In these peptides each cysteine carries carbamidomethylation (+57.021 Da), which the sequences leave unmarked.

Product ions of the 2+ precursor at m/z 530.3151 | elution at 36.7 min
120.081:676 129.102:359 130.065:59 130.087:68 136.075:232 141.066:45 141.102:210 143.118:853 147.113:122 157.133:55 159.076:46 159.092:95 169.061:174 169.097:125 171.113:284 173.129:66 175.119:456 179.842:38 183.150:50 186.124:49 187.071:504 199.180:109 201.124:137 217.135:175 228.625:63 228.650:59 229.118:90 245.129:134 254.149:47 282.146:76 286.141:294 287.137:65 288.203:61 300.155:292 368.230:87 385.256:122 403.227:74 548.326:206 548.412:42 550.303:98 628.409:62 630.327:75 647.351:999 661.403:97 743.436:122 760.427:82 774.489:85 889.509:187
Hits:
1) AVDLLYPIR - 99%
Calculated mass: 1058.6124 Da; Intensity explained: 32%; Cleavages seen: 6 of 8; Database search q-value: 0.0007; Measured neutral mass: 1058.616 Da; Residues whose order the peaks leave open: A1-V2, L5-Y6
Interpreted peaks:
  143.118 a2
  175.119 y1
  286.141 b3
  171.113 b2
  136.075 imm Y
  889.509 y7
  385.256 y3
  661.403 y5
  368.230 y3-NH3
  774.489 y6
  288.203 y2

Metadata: Species: Gallus gallus. Sample conditions: material: enrichment culture cell pellet from caecal digesta; treatment: 13C-labelled myo-inositol, 1 mM; dose: 1 mM; time: 8 hour incubation; medium: anaerobic minimal medium, 39 °C. Protease for the digest: trypsin. Fragmentation: HCD; instrument: Q Exactive HF.